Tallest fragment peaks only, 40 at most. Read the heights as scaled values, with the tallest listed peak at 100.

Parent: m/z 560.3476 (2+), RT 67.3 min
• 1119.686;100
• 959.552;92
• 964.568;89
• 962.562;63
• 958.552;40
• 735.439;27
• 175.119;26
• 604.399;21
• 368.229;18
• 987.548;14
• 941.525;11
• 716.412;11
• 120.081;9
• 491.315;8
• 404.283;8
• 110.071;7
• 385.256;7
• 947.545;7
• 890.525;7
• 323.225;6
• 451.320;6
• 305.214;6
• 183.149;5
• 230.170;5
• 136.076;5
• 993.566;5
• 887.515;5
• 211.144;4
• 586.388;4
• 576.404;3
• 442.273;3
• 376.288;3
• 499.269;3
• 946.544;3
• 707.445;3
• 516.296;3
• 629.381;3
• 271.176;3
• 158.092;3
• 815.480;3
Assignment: (tmtpro)-VSLMPLR
Posterior probability: 99%
PTMs: a TMTpro tag on the N-terminus | Molecular formula: C44[13C]7H91N11[15N]2O12S | Calculated monoisotopic mass: 1118.6806 Da | Mass error: +0.0 ppm | Explained intensity: 40% | Backbone bonds with an ion: 5 of 6 | Neutral mass: 1118.681 Da
Fragment annotation: {"158.092": "y1-NH3", "175.119": "y1", "271.176": "y2-NH3", "305.214": "cleaved tag", "368.229": "y3-NH3", "376.288": "a1", "385.256": "y3", "404.283": "b1", "491.315": "b2", "499.269": "y4-NH3", "516.296": "y4", "576.404": "a3", "586.388": "b3-H2O", "604.399": "b3", "629.381": "y5", "707.445": "a4", "716.412": "y6", "735.439": "b4", "1119.686": "prec"}

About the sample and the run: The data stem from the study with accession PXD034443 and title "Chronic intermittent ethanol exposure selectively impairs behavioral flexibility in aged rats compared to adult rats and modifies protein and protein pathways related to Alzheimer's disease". Taxonomy: Rattus norvegicus. Sample conditions: material: hippocampus; time: young adult (8 weeks old at start); tmt mix: ethanol gavage and water gavage rats; fraction: 18. Digested with trypsin. The instrument was Q Exactive HF.